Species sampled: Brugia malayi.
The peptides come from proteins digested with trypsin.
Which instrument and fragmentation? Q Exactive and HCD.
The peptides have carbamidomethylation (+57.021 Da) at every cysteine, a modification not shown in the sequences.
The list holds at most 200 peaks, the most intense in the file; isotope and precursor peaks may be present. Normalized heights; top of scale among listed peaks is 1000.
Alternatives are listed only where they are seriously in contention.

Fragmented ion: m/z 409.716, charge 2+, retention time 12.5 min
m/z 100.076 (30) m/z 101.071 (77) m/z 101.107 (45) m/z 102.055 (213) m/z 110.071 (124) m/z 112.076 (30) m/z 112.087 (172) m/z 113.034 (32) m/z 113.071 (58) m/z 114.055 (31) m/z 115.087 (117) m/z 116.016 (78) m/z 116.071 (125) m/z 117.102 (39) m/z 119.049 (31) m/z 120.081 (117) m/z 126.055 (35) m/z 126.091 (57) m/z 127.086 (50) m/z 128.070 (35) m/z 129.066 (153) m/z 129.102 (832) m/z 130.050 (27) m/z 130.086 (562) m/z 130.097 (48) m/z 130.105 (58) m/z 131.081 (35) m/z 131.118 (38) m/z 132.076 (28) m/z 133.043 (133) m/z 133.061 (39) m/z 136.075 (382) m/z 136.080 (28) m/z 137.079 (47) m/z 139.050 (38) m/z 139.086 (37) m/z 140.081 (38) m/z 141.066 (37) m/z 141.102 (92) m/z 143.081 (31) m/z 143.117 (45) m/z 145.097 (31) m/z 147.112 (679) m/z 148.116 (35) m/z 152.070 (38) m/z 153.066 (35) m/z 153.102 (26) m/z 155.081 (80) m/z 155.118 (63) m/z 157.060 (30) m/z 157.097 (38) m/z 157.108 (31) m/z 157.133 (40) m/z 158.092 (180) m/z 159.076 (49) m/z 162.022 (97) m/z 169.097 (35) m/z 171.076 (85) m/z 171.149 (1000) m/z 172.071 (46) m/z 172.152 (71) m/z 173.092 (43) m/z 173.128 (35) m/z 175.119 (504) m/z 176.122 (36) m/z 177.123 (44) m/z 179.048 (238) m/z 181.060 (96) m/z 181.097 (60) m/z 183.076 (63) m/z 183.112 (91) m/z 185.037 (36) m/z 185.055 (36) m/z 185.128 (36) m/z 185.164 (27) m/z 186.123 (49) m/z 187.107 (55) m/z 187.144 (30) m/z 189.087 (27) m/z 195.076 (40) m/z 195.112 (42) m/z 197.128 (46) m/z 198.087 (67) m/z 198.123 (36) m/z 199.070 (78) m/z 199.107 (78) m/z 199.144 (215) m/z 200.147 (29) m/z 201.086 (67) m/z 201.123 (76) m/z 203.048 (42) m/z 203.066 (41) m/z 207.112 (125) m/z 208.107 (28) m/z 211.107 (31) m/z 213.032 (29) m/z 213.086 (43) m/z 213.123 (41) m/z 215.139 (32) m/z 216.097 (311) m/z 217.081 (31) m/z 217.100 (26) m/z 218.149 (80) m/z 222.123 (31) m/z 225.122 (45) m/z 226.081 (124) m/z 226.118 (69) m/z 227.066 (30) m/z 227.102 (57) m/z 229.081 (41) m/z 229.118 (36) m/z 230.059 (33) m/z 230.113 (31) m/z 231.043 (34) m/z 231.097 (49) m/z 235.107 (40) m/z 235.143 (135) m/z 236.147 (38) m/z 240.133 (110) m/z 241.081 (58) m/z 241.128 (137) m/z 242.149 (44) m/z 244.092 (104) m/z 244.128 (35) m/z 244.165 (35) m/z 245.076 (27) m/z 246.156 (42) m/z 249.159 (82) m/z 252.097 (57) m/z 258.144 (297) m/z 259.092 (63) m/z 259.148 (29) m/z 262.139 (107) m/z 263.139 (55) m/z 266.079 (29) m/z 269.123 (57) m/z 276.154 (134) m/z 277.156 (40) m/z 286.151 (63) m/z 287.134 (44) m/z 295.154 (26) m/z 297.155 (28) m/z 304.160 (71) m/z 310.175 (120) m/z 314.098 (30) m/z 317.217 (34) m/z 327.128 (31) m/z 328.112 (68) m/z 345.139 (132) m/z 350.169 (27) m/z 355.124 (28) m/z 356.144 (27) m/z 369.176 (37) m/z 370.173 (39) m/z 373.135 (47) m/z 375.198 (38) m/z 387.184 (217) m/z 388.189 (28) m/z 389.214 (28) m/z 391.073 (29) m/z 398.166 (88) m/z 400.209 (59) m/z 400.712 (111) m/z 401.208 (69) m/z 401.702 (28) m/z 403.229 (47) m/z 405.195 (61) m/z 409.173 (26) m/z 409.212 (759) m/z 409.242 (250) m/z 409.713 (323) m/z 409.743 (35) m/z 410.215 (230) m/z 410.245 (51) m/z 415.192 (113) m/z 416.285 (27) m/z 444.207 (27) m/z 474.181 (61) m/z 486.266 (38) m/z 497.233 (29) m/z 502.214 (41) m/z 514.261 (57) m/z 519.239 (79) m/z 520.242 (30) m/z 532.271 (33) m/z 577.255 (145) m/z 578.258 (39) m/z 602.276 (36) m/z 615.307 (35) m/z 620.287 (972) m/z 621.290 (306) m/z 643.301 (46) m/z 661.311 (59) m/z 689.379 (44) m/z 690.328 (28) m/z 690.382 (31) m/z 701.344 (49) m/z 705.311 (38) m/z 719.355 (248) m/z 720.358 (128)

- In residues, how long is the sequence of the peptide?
  7 residues in total.

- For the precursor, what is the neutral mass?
  The expression (m/z − 1.00728) × 2 evaluates to 817.417 Da.

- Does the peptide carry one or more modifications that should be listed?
  None to report.

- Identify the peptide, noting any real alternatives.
  VVTNEEK (99%)

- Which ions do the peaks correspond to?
  147.112: y1+
276.154: y2+
405.195: y3+
519.239: y4+
620.287: y5+
719.355: y6+
199.144: b2+
129.102: y1-H2O+
130.086: y1-NH3+
258.144: y2-H2O+
387.184: y3-H2O+
502.214: y4-NH3+
602.276: y5-H2O+
701.344: y6-H2O+
171.149: a2+
400.712: p-H2O++
409.713: p++
327.128: int TNE-H2O
345.139: int TNE
355.124: int NEE-H2O
373.135: int NEE
444.207: int VTNE
474.181: int TNEE
101.107: immonium K
102.055: immonium E
148.116: y1+ M+1
172.152: a2+ M+1
200.147: b2+ M+1
259.148: y2-H2O+ M+1
277.156: y2+ M+1
388.189: y3-H2O+ M+1
410.215: p++ M+1
520.242: y4+ M+1
621.290: y5+ M+1
720.358: y6+ M+1

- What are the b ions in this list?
  b2.

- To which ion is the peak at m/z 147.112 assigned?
  The annotation at m/z 147.112 is y1+, which stands for the last residue (K), charge 1+.